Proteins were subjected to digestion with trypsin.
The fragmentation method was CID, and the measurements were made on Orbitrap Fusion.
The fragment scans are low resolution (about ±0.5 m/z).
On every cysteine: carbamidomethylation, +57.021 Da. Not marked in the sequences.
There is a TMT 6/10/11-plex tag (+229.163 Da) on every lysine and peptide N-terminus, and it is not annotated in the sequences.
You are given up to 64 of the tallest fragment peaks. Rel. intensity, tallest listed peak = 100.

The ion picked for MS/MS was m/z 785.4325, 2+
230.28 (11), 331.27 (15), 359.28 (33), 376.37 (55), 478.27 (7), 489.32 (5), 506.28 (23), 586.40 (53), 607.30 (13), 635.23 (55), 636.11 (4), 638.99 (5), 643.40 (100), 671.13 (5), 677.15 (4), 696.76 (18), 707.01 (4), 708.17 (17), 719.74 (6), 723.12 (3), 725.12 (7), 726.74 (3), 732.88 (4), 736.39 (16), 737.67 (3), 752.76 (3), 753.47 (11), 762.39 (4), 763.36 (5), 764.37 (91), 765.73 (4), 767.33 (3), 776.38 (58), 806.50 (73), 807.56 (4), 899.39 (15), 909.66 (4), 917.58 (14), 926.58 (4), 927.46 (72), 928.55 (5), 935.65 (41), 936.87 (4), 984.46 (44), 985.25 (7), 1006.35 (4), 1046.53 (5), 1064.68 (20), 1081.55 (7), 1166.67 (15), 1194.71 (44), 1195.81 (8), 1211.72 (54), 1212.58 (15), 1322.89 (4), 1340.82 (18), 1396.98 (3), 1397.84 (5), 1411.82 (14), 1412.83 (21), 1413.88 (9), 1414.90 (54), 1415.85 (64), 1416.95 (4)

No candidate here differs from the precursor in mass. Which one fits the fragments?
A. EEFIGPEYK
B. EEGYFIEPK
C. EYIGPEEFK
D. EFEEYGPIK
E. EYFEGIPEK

The answer is D.

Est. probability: 0.99
Identified fragments: 376.37 = y1 | 489.32 = y2 | 586.40 = y3 | 643.40 = y4 | 806.50 = y5 | 935.65 = y6 | 1064.68 = y7 | 1211.72 = y8 | 359.28 = b1 | 506.28 = b2 | 635.23 = b3 | 764.37 = b4 | 927.46 = b5 | 984.46 = b6 | 1081.55 = b7 | 1194.71 = b8 | 917.58 = y6-H2O | 1046.53 = y7-H2O | 331.27 = a1 | 478.27 = a2 | 607.30 = a3 | 736.39 = a4 | 899.39 = a5 | 1166.67 = a8 | 776.38 = parent-H2O(2+) | 636.11 = b3+i | 807.56 = y5+i | 928.55 = b5+i | 1195.81 = b8+i | 1212.58 = y8+i